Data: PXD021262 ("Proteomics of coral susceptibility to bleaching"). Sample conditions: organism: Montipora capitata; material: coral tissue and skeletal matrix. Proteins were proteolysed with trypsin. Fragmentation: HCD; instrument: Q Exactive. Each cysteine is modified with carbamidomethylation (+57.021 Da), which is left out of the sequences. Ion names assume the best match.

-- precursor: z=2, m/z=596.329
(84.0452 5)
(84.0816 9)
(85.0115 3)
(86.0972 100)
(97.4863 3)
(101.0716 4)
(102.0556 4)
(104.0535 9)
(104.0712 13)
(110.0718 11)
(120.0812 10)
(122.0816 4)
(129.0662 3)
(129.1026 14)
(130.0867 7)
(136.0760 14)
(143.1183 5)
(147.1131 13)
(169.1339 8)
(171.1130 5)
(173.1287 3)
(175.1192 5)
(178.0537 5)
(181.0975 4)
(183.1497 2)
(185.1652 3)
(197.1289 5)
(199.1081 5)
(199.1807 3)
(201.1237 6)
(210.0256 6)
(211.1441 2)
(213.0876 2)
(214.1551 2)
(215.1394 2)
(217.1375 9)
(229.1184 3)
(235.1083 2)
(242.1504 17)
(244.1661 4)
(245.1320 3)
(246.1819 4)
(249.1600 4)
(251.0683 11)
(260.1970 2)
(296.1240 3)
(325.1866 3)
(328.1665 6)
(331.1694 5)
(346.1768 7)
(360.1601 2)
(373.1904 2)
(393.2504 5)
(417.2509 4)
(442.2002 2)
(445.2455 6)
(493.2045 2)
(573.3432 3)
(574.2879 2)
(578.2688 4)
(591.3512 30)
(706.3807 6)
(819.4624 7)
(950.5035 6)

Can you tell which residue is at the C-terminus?
Lysine, symbol K.

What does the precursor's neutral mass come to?
1190.643 Da [(m/z − 1.00728) × 2].

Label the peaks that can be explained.
86.0972 -> immonium L/I | 591.3512 -> y5 | 242.1504 -> b3 | 129.1026 -> y1-H2O | 147.1131 -> y1 | 120.0812 -> immonium F | 84.0816 -> immonium K-NH3 | 104.0535 -> immonium M | 217.1375 -> internal IM-CO | 346.1768 -> internal PTF | 130.0867 -> y1-NH3 | 819.4624 -> y7 | 328.1665 -> internal PTF-H2O | 201.1237 -> internal LD-CO | 950.5035 -> y8 | 445.2455 -> internal PTFV | 706.3807 -> y6 | 143.1183 -> internal GI-CO | 393.2504 -> y3 | 199.1081 -> internal PT | 171.1130 -> internal GI | 101.0716 -> a2 | 181.0975 -> internal PT-H2O | 246.1819 -> y2 | 573.3432 -> y5-H2O | 229.1184 -> internal LD | 129.0662 -> b2 | 245.1320 -> internal IM | 373.1904 -> b4 | 213.0876 -> internal DP | 214.1551 -> a3 | 360.1601 -> internal MLD

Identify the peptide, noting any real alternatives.
  AGIMLDPTFVK	99%